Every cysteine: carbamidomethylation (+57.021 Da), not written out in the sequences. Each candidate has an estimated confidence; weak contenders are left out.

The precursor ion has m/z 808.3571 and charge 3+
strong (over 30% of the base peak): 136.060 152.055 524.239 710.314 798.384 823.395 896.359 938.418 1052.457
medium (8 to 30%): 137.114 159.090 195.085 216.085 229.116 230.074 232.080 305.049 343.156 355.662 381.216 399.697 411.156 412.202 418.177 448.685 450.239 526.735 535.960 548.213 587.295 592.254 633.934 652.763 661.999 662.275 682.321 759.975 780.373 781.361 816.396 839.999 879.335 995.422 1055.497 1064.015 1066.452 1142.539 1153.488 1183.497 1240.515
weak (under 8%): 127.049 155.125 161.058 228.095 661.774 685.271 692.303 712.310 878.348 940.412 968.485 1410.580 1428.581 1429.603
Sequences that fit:
- HGTDLWIDNMSSAVPNHS[Phospho]PEK[Label:13C(6)15N(2)] (very strong)
Modifications: phosphorylation on S18 and a heavy SILAC label on K21; Chemical formula: C94[13C]6H152N27[15N]2O37PS; Calculated mass: 2422.0504 Da; Organism: Homo sapiens; Measured neutral mass: 2422.049 Da; Residues whose order the peaks leave open: H1-G2, T3-D4, P15-N16, P19-E20
What each peak is: y1 155.125, y3 381.216, y4 548.213, y5 685.271, y7 896.359, y7++ 448.685, y8 995.422, y9 1066.452, y10 1153.488, y11 1240.515, b2 195.085, b4 411.156, b5 524.239, b6 710.314, b6++ 355.662, b7 823.395, b7++ 412.202, b8 938.418, b9 1052.457, b9++ 526.735, b10 1183.497, b10++ 592.254, b13 1428.581, y1-H2O 137.114, y4-H3PO4 450.239, y5-H3PO4 587.295, y7-H3PO4 798.384, y7-H2O 878.348, y7-NH3 879.335, y7-H3PO4++ 399.697, y9-H3PO4 968.485, y11-H3PO4 1142.539, b6-H2O 692.303, b13-H2O 1410.580, a6 682.321, int. DL 229.116, int. DN 230.074, int. IDN 343.156, imm W 159.090, b13 13C 1429.603

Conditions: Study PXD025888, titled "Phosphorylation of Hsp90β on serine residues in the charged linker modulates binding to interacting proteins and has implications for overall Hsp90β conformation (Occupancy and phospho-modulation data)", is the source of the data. Sample from Homo sapiens. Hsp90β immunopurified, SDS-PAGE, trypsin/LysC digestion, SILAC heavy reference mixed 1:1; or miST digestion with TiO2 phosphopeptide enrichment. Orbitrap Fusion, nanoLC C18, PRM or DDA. Acquisition instrument: Orbitrap Fusion.